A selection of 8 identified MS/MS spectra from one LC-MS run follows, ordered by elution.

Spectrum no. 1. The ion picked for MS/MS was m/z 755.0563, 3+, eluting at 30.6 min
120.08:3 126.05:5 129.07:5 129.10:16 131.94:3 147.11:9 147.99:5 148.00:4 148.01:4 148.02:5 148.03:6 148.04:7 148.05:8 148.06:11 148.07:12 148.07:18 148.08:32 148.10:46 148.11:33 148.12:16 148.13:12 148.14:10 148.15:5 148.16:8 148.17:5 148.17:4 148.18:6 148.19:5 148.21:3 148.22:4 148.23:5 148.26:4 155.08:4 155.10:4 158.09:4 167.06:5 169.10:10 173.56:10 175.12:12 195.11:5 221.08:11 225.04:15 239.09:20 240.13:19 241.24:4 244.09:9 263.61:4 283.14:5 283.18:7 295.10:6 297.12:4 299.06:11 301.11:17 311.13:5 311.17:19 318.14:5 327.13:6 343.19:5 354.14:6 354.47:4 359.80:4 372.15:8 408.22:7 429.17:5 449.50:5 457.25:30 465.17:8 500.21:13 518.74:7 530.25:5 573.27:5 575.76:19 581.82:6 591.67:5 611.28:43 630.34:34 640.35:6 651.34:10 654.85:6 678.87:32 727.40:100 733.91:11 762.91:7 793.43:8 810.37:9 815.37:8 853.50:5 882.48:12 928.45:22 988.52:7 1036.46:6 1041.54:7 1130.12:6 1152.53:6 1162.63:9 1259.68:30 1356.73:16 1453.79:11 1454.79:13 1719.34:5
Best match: GAGDQAPAAAPPPPGSKPYVGMVK, probability 0.90
Molecular formula: C101H159N27O30S; Theoretical neutral mass: 2262.1467 Da
Explained peaks:
| m/z | ion |
|---|---|
| 147.11 | y1 |
| 793.43 | y7 |
| 1162.63 | y11 |
| 581.82 | y11(2+) |
| 1259.68 | y12 |
| 630.34 | y12(2+) |
| 1356.73 | y13 |
| 678.87 | y13(2+) |
| 1453.79 | y14 |
| 727.40 | y14(2+) |
| 762.91 | y15(2+) |
| 882.48 | y18(2+) |
| 129.07 | b2 |
| 301.11 | b4 |
| 429.17 | b5 |
| 500.21 | b6 |
| 810.37 | b10 |
| 129.10 | y1-H2O |
| 158.09 | a3 |
| 240.13 | APA internal |
| 244.09 | AGD internal |
| 311.17 | APAA internal |
| 372.15 | AGDQ internal |
| 408.22 | PAAAP internal |
| 1454.79 | y14 M+1 |

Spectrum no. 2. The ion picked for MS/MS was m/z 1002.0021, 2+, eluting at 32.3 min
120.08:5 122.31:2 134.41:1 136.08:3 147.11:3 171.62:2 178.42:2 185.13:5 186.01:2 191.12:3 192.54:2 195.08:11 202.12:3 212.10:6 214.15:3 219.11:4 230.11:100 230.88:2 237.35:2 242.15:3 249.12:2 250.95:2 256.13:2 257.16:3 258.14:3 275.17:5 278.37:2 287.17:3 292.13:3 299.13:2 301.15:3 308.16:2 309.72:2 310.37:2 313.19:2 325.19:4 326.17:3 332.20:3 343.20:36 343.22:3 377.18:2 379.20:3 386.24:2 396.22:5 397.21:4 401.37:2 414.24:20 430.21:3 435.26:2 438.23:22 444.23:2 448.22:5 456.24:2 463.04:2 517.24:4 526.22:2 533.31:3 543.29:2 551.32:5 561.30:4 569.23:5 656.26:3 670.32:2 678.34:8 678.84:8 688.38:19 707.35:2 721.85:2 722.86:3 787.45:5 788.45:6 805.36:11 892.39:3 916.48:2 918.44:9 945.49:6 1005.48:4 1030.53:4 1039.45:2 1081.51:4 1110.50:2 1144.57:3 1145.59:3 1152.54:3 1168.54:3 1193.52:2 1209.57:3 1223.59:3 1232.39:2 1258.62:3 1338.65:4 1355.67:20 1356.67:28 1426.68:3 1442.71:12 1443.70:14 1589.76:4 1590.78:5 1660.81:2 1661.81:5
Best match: TQIAFSPNNNEVHIYQK, probability 0.99
Molecular formula: C89H135N25O28; Theoretical neutral mass: 2001.9908 Da
Explained peaks:
| m/z | ion |
|---|---|
| 147.11 | y1 |
| 275.17 | y2 |
| 438.23 | y3 |
| 551.32 | y4 |
| 688.38 | y5 |
| 787.45 | y6 |
| 916.48 | y7 |
| 1030.53 | y8 |
| 1144.57 | y9 |
| 1258.62 | y10 |
| 1355.67 | y11 |
| 678.34 | y11(2+) |
| 1442.71 | y12 |
| 721.85 | y12(2+) |
| 1589.76 | y13 |
| 1660.81 | y14 |
| 230.11 | b2 |
| 343.20 | b3 |
| 414.24 | b4 |
| 561.30 | b5 |
| 257.16 | y2-H2O |
| 258.14 | y2-NH3 |
| 533.31 | y4-H2O |
| 1338.65 | y11-NH3 |
| 212.10 | b2-H2O |
| 325.19 | b3-H2O |
| 326.17 | b3-NH3 |
| 396.22 | b4-H2O |
| 397.21 | b4-NH3 |
| 543.29 | b5-H2O |
| 202.12 | a2 |
| 185.13 | IA internal |
| 191.12 | AF-CO internal |
| 214.15 | QI-CO internal |
| 219.11 | AF internal |
| 242.15 | QI internal |
| 292.13 | YQ internal |
| 299.13 | SPN internal |
| 313.19 | QIA internal |
| 332.20 | IAF internal |
| 569.23 | PNNNE internal |
| 120.08 | imm(F) |
| 136.08 | imm(Y) |
| 678.84 | y11(2+) M+1 |
| 1356.67 | y11 M+1 |
| 1590.78 | y13 M+1 |

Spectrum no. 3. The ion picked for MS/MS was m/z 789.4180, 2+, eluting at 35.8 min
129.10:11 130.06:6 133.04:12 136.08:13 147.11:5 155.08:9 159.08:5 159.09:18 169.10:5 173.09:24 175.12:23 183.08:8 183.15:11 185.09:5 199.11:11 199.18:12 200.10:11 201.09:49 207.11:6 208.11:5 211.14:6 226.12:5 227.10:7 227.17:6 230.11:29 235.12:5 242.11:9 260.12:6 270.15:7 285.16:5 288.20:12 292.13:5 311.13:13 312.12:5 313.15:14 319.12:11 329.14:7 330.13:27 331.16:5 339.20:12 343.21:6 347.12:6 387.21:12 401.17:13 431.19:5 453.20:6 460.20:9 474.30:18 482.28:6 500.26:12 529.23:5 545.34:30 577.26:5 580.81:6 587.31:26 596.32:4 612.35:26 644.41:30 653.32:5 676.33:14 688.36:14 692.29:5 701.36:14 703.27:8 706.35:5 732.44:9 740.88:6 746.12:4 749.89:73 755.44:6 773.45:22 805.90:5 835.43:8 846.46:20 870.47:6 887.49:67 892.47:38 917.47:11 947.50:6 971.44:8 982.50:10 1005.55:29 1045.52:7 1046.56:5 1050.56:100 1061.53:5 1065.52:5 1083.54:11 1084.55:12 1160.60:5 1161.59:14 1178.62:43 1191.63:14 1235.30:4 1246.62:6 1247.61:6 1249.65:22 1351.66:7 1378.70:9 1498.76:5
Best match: LLC[Carbamidomethyl]WLC[Carbamidomethyl]TQSLKR, probability 0.99
Molecular formula: C69H116N20O18S2; Theoretical neutral mass: 1576.8218 Da
Explained peaks:
| m/z | ion |
|---|---|
| 175.12 | y1 |
| 732.44 | y6 |
| 892.47 | y7 |
| 1005.55 | y8 |
| 1191.63 | y9 |
| 596.32 | y9(2+) |
| 1351.66 | y10 |
| 676.33 | y10(2+) |
| 227.17 | b2 |
| 387.21 | b3 |
| 587.31 | y9-H2O(2+) |
| 199.18 | a2 |
| 133.04 | imm(C(cam)) |
| 159.09 | imm(W) |

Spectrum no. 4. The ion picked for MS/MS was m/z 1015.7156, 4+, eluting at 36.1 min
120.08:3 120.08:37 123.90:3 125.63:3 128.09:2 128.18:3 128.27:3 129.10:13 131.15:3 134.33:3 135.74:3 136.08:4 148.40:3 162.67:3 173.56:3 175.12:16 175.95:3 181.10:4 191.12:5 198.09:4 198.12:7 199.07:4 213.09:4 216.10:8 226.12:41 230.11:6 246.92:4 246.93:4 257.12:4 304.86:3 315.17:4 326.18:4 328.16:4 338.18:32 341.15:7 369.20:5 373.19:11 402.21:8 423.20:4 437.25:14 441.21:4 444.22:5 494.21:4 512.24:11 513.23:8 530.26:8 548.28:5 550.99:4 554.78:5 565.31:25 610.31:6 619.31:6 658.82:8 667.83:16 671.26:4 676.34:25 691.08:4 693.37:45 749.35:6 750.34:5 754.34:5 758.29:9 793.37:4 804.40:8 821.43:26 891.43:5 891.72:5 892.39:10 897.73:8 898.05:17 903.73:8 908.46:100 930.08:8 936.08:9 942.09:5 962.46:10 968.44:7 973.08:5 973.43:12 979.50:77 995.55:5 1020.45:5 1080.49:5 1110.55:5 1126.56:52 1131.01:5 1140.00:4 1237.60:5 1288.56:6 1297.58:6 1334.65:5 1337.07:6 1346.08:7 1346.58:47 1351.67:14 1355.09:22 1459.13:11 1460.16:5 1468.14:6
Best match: QSKDAPKSFTFDYSYWSHTSTEDPQFASQQQVYR, probability 0.90
Molecular formula: C182H255N47O60; Theoretical neutral mass: 4058.8347 Da
Explained peaks:
| m/z | ion |
|---|---|
| 175.12 | y1 |
| 338.18 | y2 |
| 437.25 | y3 |
| 565.31 | y4 |
| 693.37 | y5 |
| 821.43 | y6 |
| 908.46 | y7 |
| 979.50 | y8 |
| 1126.56 | y9 |
| 1351.67 | y11 |
| 676.34 | y11(2+) |
| 216.10 | b2 |
| 230.11 | b4(2+) |
| 530.26 | b5 |
| 619.31 | b11(2+) |
| 1297.58 | b22(2+) |
| 1355.09 | b23(2+) |
| 903.73 | b23(3+) |
| 936.08 | b24(3+) |
| 548.28 | y4-NH3 |
| 804.40 | y6-NH3 |
| 891.43 | y7-NH3 |
| 962.46 | y8-NH3 |
| 554.78 | y9-H2O(2+) |
| 198.09 | b2-H2O |
| 199.07 | b2-NH3 |
| 326.18 | b3-H2O |
| 441.21 | b4-H2O |
| 512.24 | b5-H2O |
| 513.23 | b5-NH3 |
| 369.20 | b7-H2O(2+) |
| 610.31 | b11-H2O(2+) |
| 667.83 | b12-H2O(2+) |
| 749.35 | b13-H2O(2+) |
| 793.37 | b14-NH3(2+) |
| 1288.56 | b22-H2O(2+) |
| 1346.08 | b23-H2O(2+) |
| 1346.58 | b23-NH3(2+) |
| 1459.13 | b25-NH3(2+) |
| 198.12 | PQ-CO internal |
| 213.09 | DP internal |
| 226.12 | PQ internal |
| 257.12 | QQ internal |
| 315.17 | KDA internal |
| 341.15 | DPQ internal |
| 373.19 | PQF internal |
| 444.22 | PQFA internal |
| 120.08 | imm(F) |
| 136.08 | imm(Y) |

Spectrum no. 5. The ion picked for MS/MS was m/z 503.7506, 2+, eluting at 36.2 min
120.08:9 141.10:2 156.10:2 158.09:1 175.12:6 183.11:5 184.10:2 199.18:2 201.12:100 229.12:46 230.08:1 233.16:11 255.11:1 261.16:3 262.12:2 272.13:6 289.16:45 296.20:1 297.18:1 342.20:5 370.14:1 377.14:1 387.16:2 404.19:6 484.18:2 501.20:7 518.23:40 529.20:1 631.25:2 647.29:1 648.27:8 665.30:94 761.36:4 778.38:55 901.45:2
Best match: DLLFNDNR, probability 0.99
Molecular formula: C43H67N13O15; Theoretical neutral mass: 1005.4880 Da
Explained peaks:
| m/z | ion |
|---|---|
| 175.12 | y1 |
| 289.16 | y2 |
| 404.19 | y3 |
| 518.23 | y4 |
| 665.30 | y5 |
| 778.38 | y6 |
| 229.12 | b2 |
| 342.20 | b3 |
| 158.09 | y1-NH3 |
| 272.13 | y2-NH3 |
| 387.16 | y3-NH3 |
| 501.20 | y4-NH3 |
| 647.29 | y5-H2O |
| 648.27 | y5-NH3 |
| 761.36 | y6-NH3 |
| 201.12 | a2 |
| 230.08 | ND internal |
| 233.16 | LF-CO internal |
| 261.16 | LF internal |
| 262.12 | FN internal |
| 377.14 | FND internal |
| 120.08 | imm(F) |

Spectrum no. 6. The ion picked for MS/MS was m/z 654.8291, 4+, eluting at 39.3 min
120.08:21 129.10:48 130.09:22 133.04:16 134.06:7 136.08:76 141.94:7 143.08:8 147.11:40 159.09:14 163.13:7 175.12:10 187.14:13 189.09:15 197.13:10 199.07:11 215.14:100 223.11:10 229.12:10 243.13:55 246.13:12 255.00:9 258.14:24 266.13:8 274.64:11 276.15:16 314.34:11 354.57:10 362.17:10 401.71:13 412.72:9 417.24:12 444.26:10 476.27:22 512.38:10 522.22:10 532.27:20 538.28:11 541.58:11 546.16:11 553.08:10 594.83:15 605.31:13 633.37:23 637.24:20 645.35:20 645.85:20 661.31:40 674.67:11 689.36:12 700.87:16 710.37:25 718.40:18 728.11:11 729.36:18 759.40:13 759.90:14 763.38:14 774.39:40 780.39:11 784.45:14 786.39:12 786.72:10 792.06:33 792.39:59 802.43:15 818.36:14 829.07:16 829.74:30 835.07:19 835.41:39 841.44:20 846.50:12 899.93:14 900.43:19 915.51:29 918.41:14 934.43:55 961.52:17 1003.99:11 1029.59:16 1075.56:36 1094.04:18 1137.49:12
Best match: IESTFDKDYVETLNDKIESLEK, probability 0.99
Molecular formula: C115H182N26O43; Theoretical neutral mass: 2615.2854 Da
Explained peaks:
| m/z | ion |
|---|---|
| 147.11 | y1 |
| 276.15 | y2 |
| 476.27 | y4 |
| 605.31 | y5 |
| 718.40 | y6 |
| 846.50 | y7 |
| 961.52 | y8 |
| 1075.56 | y9 |
| 538.28 | y9(2+) |
| 594.83 | y10(2+) |
| 645.35 | y11(2+) |
| 759.40 | y13(2+) |
| 729.36 | y18(3+) |
| 792.06 | y20(3+) |
| 835.07 | y21(3+) |
| 243.13 | b2 |
| 129.10 | y1-H2O |
| 130.09 | y1-NH3 |
| 258.14 | y2-H2O |
| 700.87 | y12-H2O(2+) |
| 918.41 | b8-H2O |
| 215.14 | a2 |
| 522.22 | DKDY internal |
| 120.08 | imm(F) |
| 136.08 | imm(Y) |
| 645.85 | y11(2+) M+1 |
| 759.90 | y13(2+) M+1 |
| 792.39 | y20(3+) M+1 |
| 835.41 | y21(3+) M+1 |
Likely also present: LPSVHVPNALC[Carbamidomethyl]LEDLER (3+), giving y1 175.12, y3 417.24, y4 532.27, b6 633.37, y5 661.31, y6 774.39, b9 915.51, y7 934.43

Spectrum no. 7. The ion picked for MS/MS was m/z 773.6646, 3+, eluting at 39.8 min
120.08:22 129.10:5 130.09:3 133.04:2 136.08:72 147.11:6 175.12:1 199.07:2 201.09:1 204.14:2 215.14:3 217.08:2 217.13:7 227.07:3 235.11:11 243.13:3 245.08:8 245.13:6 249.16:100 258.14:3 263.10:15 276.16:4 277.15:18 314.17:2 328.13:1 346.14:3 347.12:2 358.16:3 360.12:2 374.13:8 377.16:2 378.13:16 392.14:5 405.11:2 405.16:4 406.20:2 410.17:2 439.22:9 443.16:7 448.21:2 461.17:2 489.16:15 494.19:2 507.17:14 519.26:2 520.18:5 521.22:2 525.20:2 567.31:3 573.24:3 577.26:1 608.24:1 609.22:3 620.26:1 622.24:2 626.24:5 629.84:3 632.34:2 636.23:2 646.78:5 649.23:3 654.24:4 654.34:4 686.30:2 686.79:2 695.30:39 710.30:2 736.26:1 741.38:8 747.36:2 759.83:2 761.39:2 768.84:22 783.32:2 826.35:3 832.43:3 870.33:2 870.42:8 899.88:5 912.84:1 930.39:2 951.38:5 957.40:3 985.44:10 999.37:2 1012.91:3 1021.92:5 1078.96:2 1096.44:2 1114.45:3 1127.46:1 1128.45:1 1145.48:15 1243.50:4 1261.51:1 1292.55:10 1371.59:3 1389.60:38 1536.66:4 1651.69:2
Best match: YIEDFDFPFC[Carbamidomethyl]DESSKYEK, probability 0.99
Molecular formula: C106H143N21O36S; Theoretical neutral mass: 2317.9725 Da
Explained peaks:
| m/z | ion |
|---|---|
| 147.11 | y1 |
| 276.16 | y2 |
| 439.22 | y3 |
| 567.31 | y4 |
| 654.34 | y5 |
| 741.38 | y6 |
| 870.42 | y7 |
| 985.44 | y8 |
| 1145.48 | y9 |
| 573.24 | y9(2+) |
| 1292.55 | y10 |
| 646.78 | y10(2+) |
| 1389.60 | y11 |
| 695.30 | y11(2+) |
| 1536.66 | y12 |
| 768.84 | y12(2+) |
| 1651.69 | y13 |
| 826.35 | y13(2+) |
| 899.88 | y14(2+) |
| 957.40 | y15(2+) |
| 1021.92 | y16(2+) |
| 277.15 | b2 |
| 406.20 | b3 |
| 521.22 | b4 |
| 783.32 | b6 |
| 930.39 | b7 |
| 129.10 | y1-H2O |
| 130.09 | y1-NH3 |
| 258.14 | y2-H2O |
| 1127.46 | y9-H2O |
| 1128.45 | y9-NH3 |
| 1371.59 | y11-H2O |
| 686.30 | y11-H2O(2+) |
| 686.79 | y11-NH3(2+) |
| 759.83 | y12-H2O(2+) |
| 1012.91 | y16-H2O(2+) |
| 249.16 | a2 |
| 199.07 | ES-H2O internal |
| 215.14 | IE-CO internal |
| 217.08 | ES internal |
| 217.13 | FP-CO internal |
| 227.07 | ED-H2O internal |
| 235.11 | DF-CO internal |
| 243.13 | IE internal |
| 245.08 | ED internal |
| 245.13 | FP internal |
| 263.10 | DF internal |
| 358.16 | IED internal |
| 374.13 | EDF-H2O internal |
| 378.13 | DFD internal |
| 392.14 | EDF internal |
| 405.11 | C[Carbamidomethyl]DE internal |
| 405.16 | PFC[Carbamidomethyl] internal |
| 410.17 | FDF internal |
| 507.17 | EDFD internal |
| 520.18 | PFC[Carbamidomethyl]D internal |
| 525.20 | DFDF internal |
| 649.23 | PFC[Carbamidomethyl]DE internal |
| 736.26 | PFC[Carbamidomethyl]DES internal |
| 120.08 | imm(F) |
| 133.04 | imm(C(cam)) |
| 136.08 | imm(Y) |

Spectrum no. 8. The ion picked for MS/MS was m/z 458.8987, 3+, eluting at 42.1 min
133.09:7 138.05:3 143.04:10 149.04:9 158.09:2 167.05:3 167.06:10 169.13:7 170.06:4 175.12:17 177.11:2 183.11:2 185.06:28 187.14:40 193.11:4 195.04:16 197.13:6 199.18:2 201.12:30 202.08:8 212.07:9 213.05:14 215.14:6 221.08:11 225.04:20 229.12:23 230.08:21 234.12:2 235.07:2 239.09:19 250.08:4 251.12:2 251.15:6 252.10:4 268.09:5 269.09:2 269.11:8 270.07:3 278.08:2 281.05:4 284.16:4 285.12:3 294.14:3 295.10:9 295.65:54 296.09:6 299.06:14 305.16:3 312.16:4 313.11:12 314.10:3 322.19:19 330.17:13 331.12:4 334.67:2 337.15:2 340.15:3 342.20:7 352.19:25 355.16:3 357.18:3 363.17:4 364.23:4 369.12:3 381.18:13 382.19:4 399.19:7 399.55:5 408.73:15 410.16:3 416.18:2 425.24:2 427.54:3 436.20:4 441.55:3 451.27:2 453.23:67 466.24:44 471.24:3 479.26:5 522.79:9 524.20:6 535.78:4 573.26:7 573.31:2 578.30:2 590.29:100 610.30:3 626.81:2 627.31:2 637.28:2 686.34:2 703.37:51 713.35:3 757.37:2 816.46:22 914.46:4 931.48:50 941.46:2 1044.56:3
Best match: DNTIDLLHMFR, probability 0.99
Molecular formula: C60H95N17O18S; Theoretical neutral mass: 1373.6762 Da
Explained peaks:
| m/z | ion |
|---|---|
| 175.12 | y1 |
| 322.19 | y2 |
| 453.23 | y3 |
| 590.29 | y4 |
| 295.65 | y4(2+) |
| 703.37 | y5 |
| 352.19 | y5(2+) |
| 816.46 | y6 |
| 408.73 | y6(2+) |
| 931.48 | y7 |
| 466.24 | y7(2+) |
| 1044.56 | y8 |
| 522.79 | y8(2+) |
| 573.31 | y9(2+) |
| 230.08 | b2 |
| 331.12 | b3 |
| 158.09 | y1-NH3 |
| 305.16 | y2-NH3 |
| 436.20 | y3-NH3 |
| 573.26 | y4-NH3 |
| 686.34 | y5-NH3 |
| 914.46 | y7-NH3 |
| 212.07 | b2-H2O |
| 213.05 | b2-NH3 |
| 313.11 | b3-H2O |
| 314.10 | b3-NH3 |
| 202.08 | a2 |
| 187.14 | TI-CO internal |
| 197.13 | TI-H2O internal |
| 201.12 | ID-CO internal |
| 215.14 | TI internal |
| 229.12 | ID internal |
| 251.15 | LH internal |
| 269.11 | HM internal |
| 312.16 | TID-H2O internal |
| 330.17 | TID internal |
| 342.20 | IDL internal |
| 364.23 | LLH internal |
| 382.19 | LHM internal |
| 416.18 | HMF internal |
| 479.26 | DLLH internal |

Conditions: The enzyme used for digestion was trypsin. The instrument was Orbitrap Fusion.